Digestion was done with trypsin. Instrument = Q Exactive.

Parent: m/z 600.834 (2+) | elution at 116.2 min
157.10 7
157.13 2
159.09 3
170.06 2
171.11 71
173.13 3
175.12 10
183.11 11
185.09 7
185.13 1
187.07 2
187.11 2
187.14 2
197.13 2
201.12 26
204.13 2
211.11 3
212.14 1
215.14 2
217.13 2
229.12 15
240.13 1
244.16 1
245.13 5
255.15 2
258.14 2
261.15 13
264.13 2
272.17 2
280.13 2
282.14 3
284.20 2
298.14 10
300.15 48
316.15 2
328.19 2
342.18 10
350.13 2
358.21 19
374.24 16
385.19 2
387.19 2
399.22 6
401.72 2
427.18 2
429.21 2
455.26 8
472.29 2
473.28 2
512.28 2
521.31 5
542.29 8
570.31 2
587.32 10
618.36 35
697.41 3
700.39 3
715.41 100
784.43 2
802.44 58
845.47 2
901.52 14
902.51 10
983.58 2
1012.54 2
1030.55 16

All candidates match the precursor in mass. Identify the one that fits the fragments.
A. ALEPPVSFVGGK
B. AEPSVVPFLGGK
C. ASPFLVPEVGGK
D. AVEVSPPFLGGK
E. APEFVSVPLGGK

Which one? D, AVEVSPPFLGGK. The counts of b and y ions that match are 3 for A, 6 for B, 3 for C, 13 for D and 4 for E.

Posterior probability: 99%
Peak assignments: [(157.10, "int SP-CO"), (171.11, "b2+"), (185.09, "int SP"), (187.11, "y2-NH3+"), (201.12, "int VE-CO"), (204.13, "y2+"), (211.11, "int VE-H2O"), (217.13, "int PF-CO"), (229.12, "int VE"), (245.13, "int PF"), (261.15, "y3+"), (282.14, "b3-H2O+"), (298.14, "int EVS-H2O"), (300.15, "b3+"), (316.15, "int EVS"), (328.19, "int VEV"), (342.18, "int PPF"), (358.21, "y7++"), (374.24, "y4+"), (399.22, "b4+"), (401.72, "y8++"), (429.21, "int SPPF"), (455.26, "int PPFL"), (521.31, "y5+"), (618.36, "y6+"), (715.41, "y7+"), (784.43, "y8-H2O+"), (802.44, "y8+"), (1012.54, "y10-H2O+"), (1030.55, "y10+")]